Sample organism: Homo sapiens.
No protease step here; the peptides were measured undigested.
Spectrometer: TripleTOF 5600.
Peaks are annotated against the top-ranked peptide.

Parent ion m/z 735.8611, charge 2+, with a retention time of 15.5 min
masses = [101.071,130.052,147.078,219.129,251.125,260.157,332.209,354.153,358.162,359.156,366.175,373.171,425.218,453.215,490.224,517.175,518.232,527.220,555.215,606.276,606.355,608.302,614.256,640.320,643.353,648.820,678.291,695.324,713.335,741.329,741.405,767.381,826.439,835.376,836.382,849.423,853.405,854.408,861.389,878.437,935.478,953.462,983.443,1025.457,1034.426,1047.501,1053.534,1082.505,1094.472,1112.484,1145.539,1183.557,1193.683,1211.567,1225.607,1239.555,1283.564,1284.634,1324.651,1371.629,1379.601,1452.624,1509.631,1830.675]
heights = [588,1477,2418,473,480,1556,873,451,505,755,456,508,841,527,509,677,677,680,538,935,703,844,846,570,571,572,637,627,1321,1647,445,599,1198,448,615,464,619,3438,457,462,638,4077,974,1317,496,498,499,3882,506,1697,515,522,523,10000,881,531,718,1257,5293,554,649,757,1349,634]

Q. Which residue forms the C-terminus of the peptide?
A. Glutamine (Q).

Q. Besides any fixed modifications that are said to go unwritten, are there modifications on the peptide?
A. No reportable modification.

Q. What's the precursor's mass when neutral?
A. Evaluating 2 × (m/z − 1.00728) gives 1469.708 Da.

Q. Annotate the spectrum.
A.
y1 +Q 147.078
y2 +I 260.157
y4 +EE 518.232
y12 1284.634
y13 +S 1371.629
b4 359.156
b8 741.329
b9 +L 854.408
b10 +V 953.462
b11 +E 1082.505
b12 +E 1211.567
b12++ 606.276
b13 +I 1324.651
y1-NH3 130.052
y7-H2O 849.423
y7-H2O++ 425.218
b9-H2O 836.382
b10-H2O 935.478
a12 1183.557
int. VEE 358.162
imm Q 101.071

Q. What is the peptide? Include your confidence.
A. VSGDSSAHLVEEIQ
Confidence: 0.99

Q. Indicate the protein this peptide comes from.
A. Semaphorin-4A (SEMA4A, Q9H3S1), residues 448 to 461.

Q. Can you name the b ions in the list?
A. b4, b8, b9, b10, b11, b12 and b13.

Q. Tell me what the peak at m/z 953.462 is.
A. The peak at m/z 953.462 is the ion b10, which here means the first 10 residues (VSGDSSAHLV), charge 1+.

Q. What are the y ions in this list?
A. y1, y2, y4, y12 and y13.